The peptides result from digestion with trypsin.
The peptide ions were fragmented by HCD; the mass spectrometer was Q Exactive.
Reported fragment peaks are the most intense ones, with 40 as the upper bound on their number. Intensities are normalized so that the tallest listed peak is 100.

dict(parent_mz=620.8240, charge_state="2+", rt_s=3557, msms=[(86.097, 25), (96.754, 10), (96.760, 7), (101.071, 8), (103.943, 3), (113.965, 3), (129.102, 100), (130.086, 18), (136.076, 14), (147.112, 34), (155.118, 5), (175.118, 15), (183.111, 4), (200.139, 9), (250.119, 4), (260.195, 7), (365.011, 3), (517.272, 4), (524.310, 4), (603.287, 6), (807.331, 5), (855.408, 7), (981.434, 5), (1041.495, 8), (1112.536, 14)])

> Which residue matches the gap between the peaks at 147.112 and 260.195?
With a residue mass of 113.084, leucine or isoleucine (L/I) matches the gap of 113.083.

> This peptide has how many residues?
Residue count: 11.

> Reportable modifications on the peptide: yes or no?
No, none to report.

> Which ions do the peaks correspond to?
86.097 imm(L/I)
129.102 y1-18
130.086 y1-17
136.076 imm(Y)
147.112 y1
183.111 b2-17
200.139 b2
260.195 y2
524.310 y4
855.408 y7
981.434 b9
1041.495 y9
1112.536 y10

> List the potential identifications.
KASVDSETYLK [0.99]

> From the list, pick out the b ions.
b2 and b9.

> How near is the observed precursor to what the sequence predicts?
The error is -1.0 ppm, given a calculated m/z of 620.8246.

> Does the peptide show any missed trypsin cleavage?
1 skipped, after K1.